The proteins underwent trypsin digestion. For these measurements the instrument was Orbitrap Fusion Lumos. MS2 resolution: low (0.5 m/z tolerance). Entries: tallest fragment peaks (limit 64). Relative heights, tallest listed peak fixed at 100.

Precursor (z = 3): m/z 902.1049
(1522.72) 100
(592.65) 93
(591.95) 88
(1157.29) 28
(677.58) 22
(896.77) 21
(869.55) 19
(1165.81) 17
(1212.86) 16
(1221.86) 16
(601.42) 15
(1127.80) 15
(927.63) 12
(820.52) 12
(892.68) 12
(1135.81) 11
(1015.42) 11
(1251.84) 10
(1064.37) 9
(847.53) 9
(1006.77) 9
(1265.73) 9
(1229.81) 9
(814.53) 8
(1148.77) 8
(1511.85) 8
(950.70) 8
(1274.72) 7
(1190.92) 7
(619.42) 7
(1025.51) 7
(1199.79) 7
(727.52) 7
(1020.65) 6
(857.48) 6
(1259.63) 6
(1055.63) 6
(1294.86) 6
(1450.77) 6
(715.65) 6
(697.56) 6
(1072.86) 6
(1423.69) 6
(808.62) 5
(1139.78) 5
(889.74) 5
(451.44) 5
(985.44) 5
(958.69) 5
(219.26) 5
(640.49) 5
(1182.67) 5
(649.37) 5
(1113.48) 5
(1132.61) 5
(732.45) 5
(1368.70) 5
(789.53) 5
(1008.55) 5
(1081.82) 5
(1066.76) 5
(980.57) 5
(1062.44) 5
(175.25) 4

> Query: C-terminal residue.
Arginine [R].

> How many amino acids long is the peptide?
A total of 22 residues.

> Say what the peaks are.
y1 175.25
a2 219.26
y3 451.44
y9^2+ 591.95
y14^3+ 601.42
y10^2+ 649.37
y5 727.52
b7 789.53
y20^3+ 820.52
y21^3+ 869.55
b15^2+ 889.74
y7 927.63
y15^2+ 958.69
b17-18^2+ 980.57
y16^2+ 1015.42
y17^2+ 1072.86
b19^2+ 1127.80
y19^2+ 1165.81
y9 1182.67
y20^2+ 1229.81
b21^2+ 1265.73
b13 1522.72

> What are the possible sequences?
VFQGEDLDAFREDVRAEFEYLR [very high]

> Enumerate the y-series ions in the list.
y1, y3, y5, y7, y9, y10, y14, y15, y16, y17, y19, y20 and y21.

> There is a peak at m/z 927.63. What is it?
Identity of m/z 927.63: y7 - the last 7 residues (AEFEYLR), charge 1+.

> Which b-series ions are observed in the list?
b7, b13, b15, b19 and b21.